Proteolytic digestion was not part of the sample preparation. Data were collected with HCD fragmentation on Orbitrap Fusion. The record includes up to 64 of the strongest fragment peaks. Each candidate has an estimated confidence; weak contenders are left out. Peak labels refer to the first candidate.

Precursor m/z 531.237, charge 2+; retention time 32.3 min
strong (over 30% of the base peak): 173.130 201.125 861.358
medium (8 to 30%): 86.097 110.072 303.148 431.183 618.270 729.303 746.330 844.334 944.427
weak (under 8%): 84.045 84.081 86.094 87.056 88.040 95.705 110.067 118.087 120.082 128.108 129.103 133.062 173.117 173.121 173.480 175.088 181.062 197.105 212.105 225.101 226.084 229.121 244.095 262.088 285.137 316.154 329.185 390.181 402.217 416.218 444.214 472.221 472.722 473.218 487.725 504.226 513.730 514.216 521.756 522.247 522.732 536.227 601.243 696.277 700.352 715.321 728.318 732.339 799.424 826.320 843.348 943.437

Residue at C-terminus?
F, that is, phenylalanine.

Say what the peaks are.
84.045 (immonium Q-17), 86.097 (immonium L/I), 87.056 (immonium N), 88.040 (immonium D), 110.072 (immonium H), 120.082 (immonium F), 173.130 (a2), 197.105 (internal SH-28), 201.125 (b2), 225.101 (internal SH), 229.121 (internal LD), 244.095 (internal DQ), 285.137 (y2-18), 303.148 (y2), 316.154 (b3), 390.181 (y3), 416.218 (a4), 431.183 (y7(2+)), 444.214 (b4), 487.725 (y8(2+)), 504.226 (y4), 522.732 (parent-17(2+)), 601.243 (y5-17), 618.270 (y5), 728.318 (y6-18), 729.303 (y6-17), 746.330 (y6), 843.348 (y7-18), 844.334 (y7-17), 861.358 (y7)

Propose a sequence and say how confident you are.
- SLDQNNSHF | 0.99

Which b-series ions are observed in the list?
b2, b3 and b4.